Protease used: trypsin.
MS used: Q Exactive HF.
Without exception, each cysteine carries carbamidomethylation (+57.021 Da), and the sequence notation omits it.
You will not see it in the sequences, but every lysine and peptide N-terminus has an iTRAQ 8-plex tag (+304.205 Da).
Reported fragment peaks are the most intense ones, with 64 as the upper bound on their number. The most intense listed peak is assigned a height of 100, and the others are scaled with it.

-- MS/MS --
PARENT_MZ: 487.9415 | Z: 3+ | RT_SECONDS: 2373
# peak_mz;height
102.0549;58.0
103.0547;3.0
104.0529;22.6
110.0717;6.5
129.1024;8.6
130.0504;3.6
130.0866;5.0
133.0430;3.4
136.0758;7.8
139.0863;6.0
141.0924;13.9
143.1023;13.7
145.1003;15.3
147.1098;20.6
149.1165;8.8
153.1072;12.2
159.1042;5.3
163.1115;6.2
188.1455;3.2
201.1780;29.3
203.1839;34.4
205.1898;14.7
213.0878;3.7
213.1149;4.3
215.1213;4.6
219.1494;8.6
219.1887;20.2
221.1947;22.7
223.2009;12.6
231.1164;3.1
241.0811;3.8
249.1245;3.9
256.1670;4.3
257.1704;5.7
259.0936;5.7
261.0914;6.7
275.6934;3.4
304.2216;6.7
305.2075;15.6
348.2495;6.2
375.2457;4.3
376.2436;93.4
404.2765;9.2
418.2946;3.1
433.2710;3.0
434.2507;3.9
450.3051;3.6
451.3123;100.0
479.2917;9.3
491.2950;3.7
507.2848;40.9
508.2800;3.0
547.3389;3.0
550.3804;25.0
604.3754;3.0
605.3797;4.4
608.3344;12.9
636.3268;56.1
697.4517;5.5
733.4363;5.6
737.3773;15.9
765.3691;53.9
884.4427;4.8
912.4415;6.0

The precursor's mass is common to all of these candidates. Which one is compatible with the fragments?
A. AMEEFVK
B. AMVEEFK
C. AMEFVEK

AMEEFVK, listed as A.

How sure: confident, 98%
Peak identities: Imm-E at 102.0549, Imm-M at 104.0529, y2^2 at 275.6934, whole tag at 305.2075, a1 at 348.2495, b1 at 376.2436, y1 at 451.3123, a2 at 479.2917, b2 at 507.2848, y2 at 550.3804, a3 at 608.3344, b3 at 636.3268, y3 at 697.4517, a4 at 737.3773, b4 at 765.3691, a5 at 884.4427, b5 at 912.4415